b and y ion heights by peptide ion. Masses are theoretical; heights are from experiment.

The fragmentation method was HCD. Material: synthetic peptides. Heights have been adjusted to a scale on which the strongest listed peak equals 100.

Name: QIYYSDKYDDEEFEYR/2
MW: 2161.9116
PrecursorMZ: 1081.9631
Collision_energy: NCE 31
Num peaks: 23
175.119 78 y1+
242.150 78 b2+
338.182 68 y2+
405.213 91 b3+
467.225 6 y3+
568.277 13 b4+
614.293 43 y4+
655.309 12 b5+
697.299 10 y10++
743.336 16 y5+
798.328 48 y12++
872.378 53 y6+
879.860 29 y13++
961.392 67 y14++
987.405 70 y7+
1017.934 9 y15++
1061.494 46 b8+
1102.432 17 y8+
1265.496 100 y9+
1393.591 18 y10+
1595.650 34 y12+
1825.744 6 b14+
1921.776 9 y14+

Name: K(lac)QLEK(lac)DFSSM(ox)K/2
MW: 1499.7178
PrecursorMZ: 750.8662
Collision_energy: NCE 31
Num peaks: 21
147.113 29 y1+
308.144 5 y5++
329.182 100 b2+
381.180 12 y3+
442.266 44 b3+
465.715 5 y7++
468.212 17 y4+
517.264 1 b7++
560.780 6 b8++
571.309 16 b4+
586.779 1 y9++
615.281 24 y5+
730.308 18 y6+
771.425 5 b5+
886.452 6 b6+
1033.520 4 b7+
1059.466 22 y8+
1120.552 3 b8+
1172.550 47 y9+
1300.609 8 y10+
1354.620 2 b10+

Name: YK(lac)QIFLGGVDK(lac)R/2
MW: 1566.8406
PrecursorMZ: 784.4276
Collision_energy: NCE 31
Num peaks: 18
175.119 22 y1+
364.187 100 b2+
375.235 84 y2+
408.732 1 y7++
490.262 10 y3+
490.266 10 b8++
492.245 73 b3+
589.330 5 y4+
605.329 19 b4+
646.352 17 y5+
702.896 1 y11++
703.373 85 y6+
752.398 9 b5+
816.457 54 y7+
963.526 95 y8+
1076.610 55 y9+
1078.593 2 b9+
1204.668 58 y10+